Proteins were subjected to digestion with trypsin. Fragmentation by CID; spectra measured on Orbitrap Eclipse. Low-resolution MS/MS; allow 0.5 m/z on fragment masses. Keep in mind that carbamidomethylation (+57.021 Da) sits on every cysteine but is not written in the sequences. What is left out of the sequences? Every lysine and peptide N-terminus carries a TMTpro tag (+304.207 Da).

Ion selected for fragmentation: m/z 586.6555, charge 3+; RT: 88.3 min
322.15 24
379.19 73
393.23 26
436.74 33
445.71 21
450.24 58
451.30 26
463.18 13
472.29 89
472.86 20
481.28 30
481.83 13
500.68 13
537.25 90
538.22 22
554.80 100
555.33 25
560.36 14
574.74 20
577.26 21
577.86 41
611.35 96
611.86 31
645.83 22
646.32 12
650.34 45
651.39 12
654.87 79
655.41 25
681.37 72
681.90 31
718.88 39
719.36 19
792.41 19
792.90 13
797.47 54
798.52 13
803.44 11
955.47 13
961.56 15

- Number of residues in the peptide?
  14 amino acid residues.

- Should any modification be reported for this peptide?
  None.

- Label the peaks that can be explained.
  y2 at 322.15, y3 at 379.19, y4 at 450.24, y5 at 537.25, y6 at 650.34, y7 at 797.47, y9 at 955.47, b5 at 803.44, b7 at 961.56, b7++ at 481.28, b8++ at 554.80, b9++ at 611.35, b10++ at 654.87, b12++ at 718.88, b13++ at 792.41, b7-H2O++ at 472.29, b10-H2O++ at 645.83, b11-H2O++ at 681.37, y5 M+1 at 538.22, y6 M+1 at 651.39, y7 M+1 at 798.52

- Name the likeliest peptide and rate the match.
  NTPSVSAFLSAGFR
Chance of being right: 99%